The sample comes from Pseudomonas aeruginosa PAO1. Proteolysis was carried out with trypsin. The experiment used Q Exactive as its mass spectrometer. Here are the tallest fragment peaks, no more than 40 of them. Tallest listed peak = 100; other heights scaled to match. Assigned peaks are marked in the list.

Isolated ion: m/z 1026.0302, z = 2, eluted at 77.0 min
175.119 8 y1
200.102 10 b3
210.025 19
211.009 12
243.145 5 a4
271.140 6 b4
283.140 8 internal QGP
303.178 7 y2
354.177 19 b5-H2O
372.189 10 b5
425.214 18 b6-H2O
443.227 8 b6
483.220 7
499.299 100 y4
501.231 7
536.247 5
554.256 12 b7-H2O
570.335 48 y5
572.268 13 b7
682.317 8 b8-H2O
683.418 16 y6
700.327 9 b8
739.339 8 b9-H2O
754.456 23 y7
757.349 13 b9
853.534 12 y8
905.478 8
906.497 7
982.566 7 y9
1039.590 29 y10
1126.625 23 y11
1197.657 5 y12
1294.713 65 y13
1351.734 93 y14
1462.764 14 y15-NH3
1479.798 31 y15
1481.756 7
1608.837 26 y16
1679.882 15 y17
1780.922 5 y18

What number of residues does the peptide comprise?
Number of residues: 22.

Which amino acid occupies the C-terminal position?
Arginine, symbol R.

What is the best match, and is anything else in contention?
  AGAATAEQGPASGEVALAPVQR | 99%